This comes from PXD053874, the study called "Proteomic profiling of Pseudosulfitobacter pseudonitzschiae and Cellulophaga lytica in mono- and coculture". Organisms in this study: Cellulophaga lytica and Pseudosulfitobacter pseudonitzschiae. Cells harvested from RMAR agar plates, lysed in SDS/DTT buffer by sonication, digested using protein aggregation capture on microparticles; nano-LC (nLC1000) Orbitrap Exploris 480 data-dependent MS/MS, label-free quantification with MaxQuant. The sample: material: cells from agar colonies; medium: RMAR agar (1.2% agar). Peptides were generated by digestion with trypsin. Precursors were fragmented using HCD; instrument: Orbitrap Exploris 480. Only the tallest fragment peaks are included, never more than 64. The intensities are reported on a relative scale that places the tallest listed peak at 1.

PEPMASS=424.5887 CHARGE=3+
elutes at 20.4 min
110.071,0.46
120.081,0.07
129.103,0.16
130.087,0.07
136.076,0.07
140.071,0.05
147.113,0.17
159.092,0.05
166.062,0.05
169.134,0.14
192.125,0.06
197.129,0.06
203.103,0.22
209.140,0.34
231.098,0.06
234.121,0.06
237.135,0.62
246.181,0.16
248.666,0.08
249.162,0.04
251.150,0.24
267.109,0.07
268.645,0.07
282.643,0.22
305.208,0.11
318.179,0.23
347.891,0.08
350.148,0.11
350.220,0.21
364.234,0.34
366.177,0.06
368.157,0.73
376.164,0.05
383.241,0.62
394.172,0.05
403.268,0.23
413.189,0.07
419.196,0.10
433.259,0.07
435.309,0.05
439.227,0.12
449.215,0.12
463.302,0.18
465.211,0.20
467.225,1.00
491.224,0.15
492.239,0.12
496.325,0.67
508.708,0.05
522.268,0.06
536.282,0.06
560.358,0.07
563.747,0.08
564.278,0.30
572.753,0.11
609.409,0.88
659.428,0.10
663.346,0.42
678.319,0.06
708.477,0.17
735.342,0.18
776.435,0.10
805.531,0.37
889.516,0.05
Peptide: TEHVPVLIHVK, probability 99%
Modified residues: none; Calculated monoisotopic mass: 1270.7398 Da; Share of listed intensity explained: 83%; From protein: 3-methyl-2-oxobutanoate dehydrogenase (2-methylpropanoyl-transferring) (Celly_2779, F0RB19); Position in protein: 275-285; Protein's organism: Cellulophaga lytica; Precursor neutral mass: 1270.744 Da; Order not fixed by the main ion series: T1-E2
Ion assignments: b4 467.23 | y5 609.41 | b3 368.16 | y4 496.33 | y3 383.24 | int(HV) 237.14 | immonium H 110.07 | b6 663.35 | y7 805.53 | int(LIH) 364.23 | int(HV-CO) 209.14 | b5 564.28 | int(IH) 251.15 | y7^2 403.27 | a2 203.10 | b5^2 282.64 | int(IHV) 350.22 | int(VLIH) 463.30 | y1 147.11 | y6 708.48 | y2 246.18 | y1-H2O 129.10 | int(VP-CO) 169.13 | b4-H2O 449.22 | y5^2 305.21 | b3-H2O 350.15 | int(PVLIHV) 659.43 | b7 776.44 | y9^3 347.89 | y4^2 248.67 | y1-NH3 130.09 | int(EH) 267.11 | int(HVPV) 433.26 | int(PVLIH) 560.36 | b2 231.10 | a5 536.28 | int(EHV) 366.18 | y3^2 192.13 | int(VP) 197.13 | b8 889.52